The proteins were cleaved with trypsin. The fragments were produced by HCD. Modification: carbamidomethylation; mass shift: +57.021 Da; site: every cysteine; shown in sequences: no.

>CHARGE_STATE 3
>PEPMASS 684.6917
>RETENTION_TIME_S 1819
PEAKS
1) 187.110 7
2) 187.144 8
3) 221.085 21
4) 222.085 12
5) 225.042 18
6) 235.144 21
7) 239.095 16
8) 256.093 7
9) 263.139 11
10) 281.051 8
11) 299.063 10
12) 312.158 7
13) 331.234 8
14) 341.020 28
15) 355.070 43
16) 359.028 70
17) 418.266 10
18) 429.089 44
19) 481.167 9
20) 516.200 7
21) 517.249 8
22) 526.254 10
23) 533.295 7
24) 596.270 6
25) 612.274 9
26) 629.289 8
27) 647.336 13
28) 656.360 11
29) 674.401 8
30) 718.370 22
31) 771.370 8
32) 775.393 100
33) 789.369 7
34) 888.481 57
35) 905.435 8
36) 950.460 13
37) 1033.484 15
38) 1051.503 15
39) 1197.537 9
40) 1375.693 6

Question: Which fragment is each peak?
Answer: int SV = 187.110; a2+ = 235.144; b2+ = 263.139; y3+ = 331.234; y4+ = 418.266; b10-H2O++ = 517.249; b10++ = 526.254; y5+ = 533.295; y6+ = 647.336; y7+ = 718.370; y8+ = 775.393; y9+ = 888.481; b9+ = 950.460; b10-H2O+ = 1033.484; b10+ = 1051.503

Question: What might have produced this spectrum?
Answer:
1. VYKNGSSVDTLLGANDSALK (confidence 99%)

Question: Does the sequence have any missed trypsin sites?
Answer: 1; cleavage was missed after K3.

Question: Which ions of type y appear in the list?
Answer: y3, y4, y5, y6, y7, y8 and y9.